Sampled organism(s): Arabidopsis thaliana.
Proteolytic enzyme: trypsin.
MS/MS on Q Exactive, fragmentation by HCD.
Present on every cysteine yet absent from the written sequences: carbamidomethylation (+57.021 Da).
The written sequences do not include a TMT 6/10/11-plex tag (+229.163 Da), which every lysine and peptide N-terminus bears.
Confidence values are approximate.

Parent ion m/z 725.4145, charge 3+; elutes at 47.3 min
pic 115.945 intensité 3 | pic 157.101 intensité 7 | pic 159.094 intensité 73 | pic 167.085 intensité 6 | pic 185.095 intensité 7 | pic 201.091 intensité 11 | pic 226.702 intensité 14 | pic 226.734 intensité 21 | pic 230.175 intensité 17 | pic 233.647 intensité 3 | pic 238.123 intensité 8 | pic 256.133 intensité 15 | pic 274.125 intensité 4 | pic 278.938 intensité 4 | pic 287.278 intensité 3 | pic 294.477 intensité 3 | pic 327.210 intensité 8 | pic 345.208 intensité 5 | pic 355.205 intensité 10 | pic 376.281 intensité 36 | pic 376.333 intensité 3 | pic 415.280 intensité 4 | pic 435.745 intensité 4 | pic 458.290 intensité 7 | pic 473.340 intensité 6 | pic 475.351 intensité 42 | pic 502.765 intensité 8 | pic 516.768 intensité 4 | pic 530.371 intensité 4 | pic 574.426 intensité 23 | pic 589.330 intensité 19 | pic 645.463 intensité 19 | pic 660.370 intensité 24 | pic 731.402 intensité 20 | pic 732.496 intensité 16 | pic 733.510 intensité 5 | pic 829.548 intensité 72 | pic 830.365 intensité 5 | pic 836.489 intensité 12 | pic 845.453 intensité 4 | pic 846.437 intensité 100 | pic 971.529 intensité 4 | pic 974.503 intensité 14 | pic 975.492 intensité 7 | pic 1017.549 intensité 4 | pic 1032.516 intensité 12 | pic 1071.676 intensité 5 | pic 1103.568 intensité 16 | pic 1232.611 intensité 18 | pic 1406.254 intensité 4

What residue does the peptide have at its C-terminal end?
Lysine (K).

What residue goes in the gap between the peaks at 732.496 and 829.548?
It works out to 97.052, which fits proline (P) (residue mass 97.053).

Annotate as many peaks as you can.
PS-CO internal 157.101; immonium W 159.094; PS-H2O internal 167.085; PS internal 185.095; AE internal 201.091; intact tag 230.175; PSA-H2O internal 238.123; PSA internal 256.133; MAA internal 274.125; b1 345.208; PSAV internal 355.205; y1 376.281; y6 2+ 415.280; b2 458.290; y2 475.351; y3 574.426; b3 589.330; y4 645.463; b4 660.370; b5 731.402; y5 732.496; y5 iso1 733.510; y6 829.548; b6 846.437; b7 1032.516; y8 1071.676; b8 1103.568; b9 1232.611

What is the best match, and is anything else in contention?
1. DLMAADWAELPSAVVK (99%)

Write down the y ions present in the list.
y1, y2, y3, y4, y5, y6 and y8.

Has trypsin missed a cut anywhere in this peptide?
Missed cleavages: none.

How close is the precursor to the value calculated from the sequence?
Computed m/z 725.4026, giving +16.5 ppm error.